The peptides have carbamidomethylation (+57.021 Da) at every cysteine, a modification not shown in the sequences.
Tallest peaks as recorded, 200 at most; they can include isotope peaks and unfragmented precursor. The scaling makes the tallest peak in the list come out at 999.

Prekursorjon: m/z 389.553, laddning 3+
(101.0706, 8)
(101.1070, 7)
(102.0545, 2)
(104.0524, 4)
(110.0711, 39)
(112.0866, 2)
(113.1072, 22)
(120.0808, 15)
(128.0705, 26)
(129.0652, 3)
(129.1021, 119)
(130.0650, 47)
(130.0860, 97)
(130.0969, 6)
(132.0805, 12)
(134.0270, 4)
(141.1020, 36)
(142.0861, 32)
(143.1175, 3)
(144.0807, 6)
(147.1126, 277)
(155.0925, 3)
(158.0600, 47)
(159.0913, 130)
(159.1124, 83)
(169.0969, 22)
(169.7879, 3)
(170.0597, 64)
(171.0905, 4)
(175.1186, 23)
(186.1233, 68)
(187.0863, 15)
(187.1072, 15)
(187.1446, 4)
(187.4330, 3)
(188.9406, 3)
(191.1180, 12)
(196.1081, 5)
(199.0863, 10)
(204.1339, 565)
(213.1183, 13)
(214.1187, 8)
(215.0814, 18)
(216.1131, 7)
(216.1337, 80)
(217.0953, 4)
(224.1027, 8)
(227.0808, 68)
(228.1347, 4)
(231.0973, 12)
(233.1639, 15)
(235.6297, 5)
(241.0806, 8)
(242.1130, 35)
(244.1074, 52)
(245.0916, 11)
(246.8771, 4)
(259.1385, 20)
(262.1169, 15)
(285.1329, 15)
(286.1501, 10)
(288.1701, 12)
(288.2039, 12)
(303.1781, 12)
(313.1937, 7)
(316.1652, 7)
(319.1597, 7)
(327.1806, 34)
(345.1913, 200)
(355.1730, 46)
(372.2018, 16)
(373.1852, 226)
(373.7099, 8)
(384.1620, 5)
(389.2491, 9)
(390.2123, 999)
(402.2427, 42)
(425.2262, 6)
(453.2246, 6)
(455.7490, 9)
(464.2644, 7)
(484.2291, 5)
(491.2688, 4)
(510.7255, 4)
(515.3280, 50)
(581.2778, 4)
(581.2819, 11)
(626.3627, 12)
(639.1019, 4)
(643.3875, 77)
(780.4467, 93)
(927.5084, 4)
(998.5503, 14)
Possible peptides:
* APAFHQLVQR (0.90)
Elemental formula: C53H83N17O13
Bonds covered: 8 of 9
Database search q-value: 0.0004
Neutral mass: 1165.637 Da
Peak annotations:
* 175.1186 = y1+
* 303.1781 = y2+
* 402.2427 = y3+
* 515.3280 = y4+
* 643.3875 = y5+
* 780.4467 = y6+
* 927.5084 = y7+
* 464.2644 = y7++
* 998.5503 = y8+
* 169.0969 = b2+
* 286.1501 = y2-NH3+
* 626.3627 = y5-NH3+
* 455.7490 = y7-NH3++
* 491.2688 = y8-NH3++
* 141.1020 = a2+
* 101.0706 = Imm-Q
* 110.0711 = Imm-H
* 112.0866 = Imm-R-NH3
* 120.0808 = Imm-F

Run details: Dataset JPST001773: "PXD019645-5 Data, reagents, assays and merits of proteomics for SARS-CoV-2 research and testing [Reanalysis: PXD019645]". Proteins were subjected to digestion with trypsin. Acquisition instrument: Orbitrap Fusion Lumos.